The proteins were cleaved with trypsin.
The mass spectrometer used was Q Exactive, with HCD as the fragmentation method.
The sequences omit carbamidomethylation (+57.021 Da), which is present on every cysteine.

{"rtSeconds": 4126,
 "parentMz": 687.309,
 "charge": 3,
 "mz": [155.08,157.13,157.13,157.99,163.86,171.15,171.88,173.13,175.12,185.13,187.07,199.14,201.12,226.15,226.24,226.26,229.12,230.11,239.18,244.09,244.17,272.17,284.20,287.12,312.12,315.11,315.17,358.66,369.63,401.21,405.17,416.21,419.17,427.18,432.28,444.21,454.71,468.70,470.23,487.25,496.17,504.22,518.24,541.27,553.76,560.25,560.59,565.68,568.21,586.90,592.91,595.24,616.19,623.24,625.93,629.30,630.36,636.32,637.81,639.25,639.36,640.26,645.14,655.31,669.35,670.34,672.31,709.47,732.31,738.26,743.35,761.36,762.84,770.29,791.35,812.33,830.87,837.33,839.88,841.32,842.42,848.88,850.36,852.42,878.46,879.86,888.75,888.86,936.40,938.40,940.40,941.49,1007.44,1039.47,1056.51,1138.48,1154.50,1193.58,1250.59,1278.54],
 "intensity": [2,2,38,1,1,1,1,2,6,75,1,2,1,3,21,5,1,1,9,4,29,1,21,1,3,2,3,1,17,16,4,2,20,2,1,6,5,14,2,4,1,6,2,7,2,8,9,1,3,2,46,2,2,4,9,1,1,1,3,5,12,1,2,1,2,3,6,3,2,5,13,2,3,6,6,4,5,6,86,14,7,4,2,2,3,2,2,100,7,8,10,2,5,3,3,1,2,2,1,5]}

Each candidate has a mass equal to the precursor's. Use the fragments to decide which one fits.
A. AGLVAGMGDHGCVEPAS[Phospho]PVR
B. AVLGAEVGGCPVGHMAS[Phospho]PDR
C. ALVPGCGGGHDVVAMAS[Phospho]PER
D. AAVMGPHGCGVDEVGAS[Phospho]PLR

C (ALVPGCGGGHDVVAMAS[Phospho]PER). Ion types: b and y; matched: 1 for A, 3 for B, 14 for C and 2 for D.

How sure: confident, 99%
Assigned peaks: internal-PG 155.08, a2 157.13, internal-VV-CO 171.15, y1 175.12, b2 185.13, internal-VV 199.14, b3 284.20, internal-PGC 315.11, y3 401.21, y4-H3PO4 470.23, y5-H3PO4 541.27, y4 568.21, y17+++ 592.91, y18+++ 625.93, y5 639.25, b7 655.31, y6-H3PO4 672.31, y7-H3PO4 743.35, y15-H3PO4++ 762.84, y6 770.29, y16-H3PO4++ 791.35, y17-H3PO4++ 839.88, y7 841.32, y8-H3PO4 842.42, y17-H2O++ 879.86, y17++ 888.86, y18++ 938.40, y8 940.40, y9-H3PO4 941.49, y9 1039.47, y10-H3PO4 1056.51, y10 1154.50, y11-H3PO4 1193.58, y12-H3PO4 1250.59